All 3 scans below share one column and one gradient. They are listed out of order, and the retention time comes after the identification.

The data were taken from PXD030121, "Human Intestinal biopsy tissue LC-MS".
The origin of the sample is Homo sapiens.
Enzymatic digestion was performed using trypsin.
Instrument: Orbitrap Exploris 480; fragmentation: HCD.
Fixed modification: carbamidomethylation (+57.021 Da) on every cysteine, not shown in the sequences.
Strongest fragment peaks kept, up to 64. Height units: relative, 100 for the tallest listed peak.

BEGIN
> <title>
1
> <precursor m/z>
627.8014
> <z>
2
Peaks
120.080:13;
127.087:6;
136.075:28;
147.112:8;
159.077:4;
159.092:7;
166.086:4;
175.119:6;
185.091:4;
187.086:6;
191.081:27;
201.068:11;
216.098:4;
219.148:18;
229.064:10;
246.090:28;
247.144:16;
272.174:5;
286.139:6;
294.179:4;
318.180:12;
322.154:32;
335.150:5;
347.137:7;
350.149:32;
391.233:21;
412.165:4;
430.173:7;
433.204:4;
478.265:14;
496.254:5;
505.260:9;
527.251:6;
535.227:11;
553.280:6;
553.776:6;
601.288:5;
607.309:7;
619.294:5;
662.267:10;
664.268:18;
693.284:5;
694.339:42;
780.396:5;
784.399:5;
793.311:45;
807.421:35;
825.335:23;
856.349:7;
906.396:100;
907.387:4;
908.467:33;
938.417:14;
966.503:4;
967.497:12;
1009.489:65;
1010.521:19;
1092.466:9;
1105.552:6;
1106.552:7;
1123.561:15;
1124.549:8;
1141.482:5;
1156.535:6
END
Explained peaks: y1 +K 147.112; y2 +F 294.179; y3 +P 391.233; y4 +S 478.265; y5 +E 607.309; y6 +S 694.339; y7 +L 807.421; y8 +T 908.467; y9++ +T 505.260; y10 +N 1123.561; b2 +MN 246.090; b3 +T 347.137; y9-H2O++ 496.254; y10-H2O 1105.552; y10-H2O++ 553.280; y10-NH3++ 553.776; b2-NH3 229.064; b4-H2O 430.173; prec-NH3++ 619.294; F immonium 120.080; y10-H2O iso1 1106.552
Suggested sequence: MNTTLSESPFK [99%]
Elution time: 36.6 minutes

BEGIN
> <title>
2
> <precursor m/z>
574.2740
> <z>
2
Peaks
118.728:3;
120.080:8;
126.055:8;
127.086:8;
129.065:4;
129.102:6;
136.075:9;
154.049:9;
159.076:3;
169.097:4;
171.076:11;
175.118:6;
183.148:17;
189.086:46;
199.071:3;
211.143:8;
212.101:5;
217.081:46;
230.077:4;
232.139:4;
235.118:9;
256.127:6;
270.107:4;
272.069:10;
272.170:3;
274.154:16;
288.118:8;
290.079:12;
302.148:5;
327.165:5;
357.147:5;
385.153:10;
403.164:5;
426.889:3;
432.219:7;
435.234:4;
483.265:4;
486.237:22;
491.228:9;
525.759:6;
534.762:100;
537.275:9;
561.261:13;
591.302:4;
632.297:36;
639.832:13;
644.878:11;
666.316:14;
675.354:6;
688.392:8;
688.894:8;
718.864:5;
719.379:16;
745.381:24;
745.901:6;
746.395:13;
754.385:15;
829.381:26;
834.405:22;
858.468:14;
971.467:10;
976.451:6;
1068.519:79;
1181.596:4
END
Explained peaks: y1 +R 175.118; y2 +G 232.139; y4 +AE 432.219; y5 +E 561.261; y6 +A 632.297; y7 +L 745.381; y8 +L 858.468; b2 +EC 290.079; b3 +L 403.164; b2-H2O 272.069; b3-H2O 385.153
Suggested sequence: ECLLAEAEGR [99%]
Elution time: 31.1 minutes

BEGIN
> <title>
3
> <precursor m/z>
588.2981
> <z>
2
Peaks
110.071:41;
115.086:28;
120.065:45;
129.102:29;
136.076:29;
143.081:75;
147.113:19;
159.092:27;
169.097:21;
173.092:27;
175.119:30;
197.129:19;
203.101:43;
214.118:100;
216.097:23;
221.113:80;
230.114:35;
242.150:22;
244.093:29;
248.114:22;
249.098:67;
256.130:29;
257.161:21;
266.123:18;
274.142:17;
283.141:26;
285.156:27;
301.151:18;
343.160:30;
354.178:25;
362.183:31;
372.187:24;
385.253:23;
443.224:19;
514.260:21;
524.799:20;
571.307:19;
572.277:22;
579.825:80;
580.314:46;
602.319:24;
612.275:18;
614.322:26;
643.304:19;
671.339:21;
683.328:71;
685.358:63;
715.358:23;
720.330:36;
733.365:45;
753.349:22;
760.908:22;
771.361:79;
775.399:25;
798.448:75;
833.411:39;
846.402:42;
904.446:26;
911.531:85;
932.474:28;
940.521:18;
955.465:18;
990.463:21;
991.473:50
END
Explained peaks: y1 +T 120.065; y2 +T 221.113; y8 733.365; b2 +AA 143.081; b3 +A 214.118; b4 +A 285.156; b5 +S 372.187; b6 +A 443.224; b7 +A 514.260; b8 +E 643.304; b10 +AG 771.361; y2-H2O 203.101; y3-H2O 274.142; y8-H2O 715.358; b5-H2O 354.178; b10-H2O 753.349; a2 115.086; a4 257.161; internal AAS 230.114; internal AGI 242.150; internal AAAS 301.151; internal AAEA 343.160
Suggested sequence: AAAASAAEAGIATT [99%]
Elution time: 24.1 minutes